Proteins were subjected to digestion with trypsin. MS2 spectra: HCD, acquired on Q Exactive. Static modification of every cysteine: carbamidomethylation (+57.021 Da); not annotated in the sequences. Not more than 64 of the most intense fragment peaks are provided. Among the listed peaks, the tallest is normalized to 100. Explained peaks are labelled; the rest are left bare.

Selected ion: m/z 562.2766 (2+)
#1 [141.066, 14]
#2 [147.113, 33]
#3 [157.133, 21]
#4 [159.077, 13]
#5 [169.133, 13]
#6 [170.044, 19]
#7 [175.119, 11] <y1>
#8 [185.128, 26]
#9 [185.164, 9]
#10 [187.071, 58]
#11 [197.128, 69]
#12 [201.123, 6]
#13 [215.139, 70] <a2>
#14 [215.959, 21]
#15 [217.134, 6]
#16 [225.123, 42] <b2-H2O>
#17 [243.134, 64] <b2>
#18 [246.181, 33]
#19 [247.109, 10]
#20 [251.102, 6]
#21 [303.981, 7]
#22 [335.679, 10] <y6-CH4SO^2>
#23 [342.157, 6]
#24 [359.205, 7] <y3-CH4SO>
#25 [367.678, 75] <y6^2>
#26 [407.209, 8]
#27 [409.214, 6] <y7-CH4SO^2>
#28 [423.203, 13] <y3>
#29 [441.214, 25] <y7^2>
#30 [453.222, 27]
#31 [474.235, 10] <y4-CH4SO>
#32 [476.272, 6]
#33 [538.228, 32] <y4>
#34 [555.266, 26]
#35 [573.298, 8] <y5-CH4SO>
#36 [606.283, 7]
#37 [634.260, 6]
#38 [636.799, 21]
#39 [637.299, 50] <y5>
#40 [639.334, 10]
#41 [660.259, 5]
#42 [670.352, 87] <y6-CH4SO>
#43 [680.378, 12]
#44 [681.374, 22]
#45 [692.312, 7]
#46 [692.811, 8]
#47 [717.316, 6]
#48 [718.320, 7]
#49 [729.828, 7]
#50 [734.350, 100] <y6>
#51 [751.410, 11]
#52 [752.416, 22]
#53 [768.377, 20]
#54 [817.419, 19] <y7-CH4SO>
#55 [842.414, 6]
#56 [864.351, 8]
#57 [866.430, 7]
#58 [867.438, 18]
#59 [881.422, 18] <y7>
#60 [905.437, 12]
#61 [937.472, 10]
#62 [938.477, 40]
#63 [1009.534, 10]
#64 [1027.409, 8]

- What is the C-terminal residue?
  That is arginine (R).

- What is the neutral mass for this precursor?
  1122.539 Da; that is (m/z − 1.00728) times 2.

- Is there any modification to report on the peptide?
  Yes. To report: oxidation on M8.

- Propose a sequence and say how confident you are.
  ELFPVDTM(ox)R
Est. probability: 0.99

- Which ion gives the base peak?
  m/z 734.350 is identified as y6, representing the last 6 residues (PVDTMR), charge 1+.

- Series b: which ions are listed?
  b2.

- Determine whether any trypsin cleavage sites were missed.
  Zero.